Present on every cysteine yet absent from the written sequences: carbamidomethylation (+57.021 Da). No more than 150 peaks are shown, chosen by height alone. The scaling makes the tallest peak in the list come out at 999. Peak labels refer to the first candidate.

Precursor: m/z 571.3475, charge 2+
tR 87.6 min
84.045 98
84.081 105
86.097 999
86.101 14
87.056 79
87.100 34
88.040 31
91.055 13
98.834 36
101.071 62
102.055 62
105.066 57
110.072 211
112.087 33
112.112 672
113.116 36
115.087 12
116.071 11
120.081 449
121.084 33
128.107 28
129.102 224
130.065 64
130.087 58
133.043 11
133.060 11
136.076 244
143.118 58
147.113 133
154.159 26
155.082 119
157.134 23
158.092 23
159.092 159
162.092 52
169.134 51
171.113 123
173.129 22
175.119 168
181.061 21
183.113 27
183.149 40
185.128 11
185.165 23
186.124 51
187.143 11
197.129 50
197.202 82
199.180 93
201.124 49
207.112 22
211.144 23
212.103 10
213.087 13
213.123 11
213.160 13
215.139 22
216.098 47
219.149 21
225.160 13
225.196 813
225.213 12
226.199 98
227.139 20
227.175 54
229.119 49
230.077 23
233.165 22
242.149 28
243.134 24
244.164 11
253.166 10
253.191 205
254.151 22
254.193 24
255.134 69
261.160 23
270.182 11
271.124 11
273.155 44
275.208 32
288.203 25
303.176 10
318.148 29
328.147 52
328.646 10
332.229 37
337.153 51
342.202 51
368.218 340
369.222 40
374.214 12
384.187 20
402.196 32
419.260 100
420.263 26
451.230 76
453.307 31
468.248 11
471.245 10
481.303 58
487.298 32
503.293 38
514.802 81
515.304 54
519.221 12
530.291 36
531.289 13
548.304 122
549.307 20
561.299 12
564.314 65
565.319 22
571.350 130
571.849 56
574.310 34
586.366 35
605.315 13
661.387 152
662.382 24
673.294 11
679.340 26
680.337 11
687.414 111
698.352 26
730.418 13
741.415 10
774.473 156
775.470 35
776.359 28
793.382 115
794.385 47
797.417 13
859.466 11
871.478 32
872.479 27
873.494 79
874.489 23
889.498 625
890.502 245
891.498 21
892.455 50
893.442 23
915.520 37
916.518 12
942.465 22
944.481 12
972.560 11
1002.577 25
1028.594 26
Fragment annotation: 147.113 (y1 +K) | 275.208 (y2 +K) | 332.229 (y3 +G) | 419.260 (y4 +S) | 548.304 (y5 +E) | 661.387 (y6 +I) | 774.473 (y7 +L) | 889.498 (y8 +D) | 1002.577 (y9 +L) | 253.191 (b2 +[Delta:H(2)C(2)]-IL) | 368.218 (b3 +D) | 481.303 (b4 +L) | 129.102 (y1-H2O) | 130.087 (y1-NH3) | 530.291 (y5-H2O) | 112.112 (a1) | 225.196 (a2) | 453.307 (a4) | 186.124 (int GK) | 199.180 (int LI-CO) | 201.124 (int LD-CO) | 215.139 (int IE-CO) | 227.175 (int LI) | 229.119 (int LD) | 243.134 (int IE) | 273.155 (int SGK) | 342.202 (int LDL) | 402.196 (int ESGK) | 471.245 (int DLIE) | 84.045 (immonium E-H2O) | 84.081 (immonium K-NH3) | 86.097 (immonium L/I) | 88.040 (immonium D) | 102.055 (immonium E) | 87.100 (immonium L/I M+1) | 113.116 (a1 M+1) | 226.199 (a2 M+1) | 254.193 (b2 M+1) | 369.222 (b3 M+1) | 420.263 (y4 M+1) | 549.307 (y5 M+1) | 775.470 (y7 M+1) | 890.502 (y8 M+1) | 891.498 (y8 M+2)
Best match: [Delta:H(2)C(2)]-ILDLIESGKK, 45%
Observed mass: 1140.680 Da

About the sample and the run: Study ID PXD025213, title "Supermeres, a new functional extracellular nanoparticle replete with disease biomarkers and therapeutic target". Species sampled: Homo sapiens. The protease here was trypsin. Precursors were fragmented using HCD; instrument: Q Exactive Plus.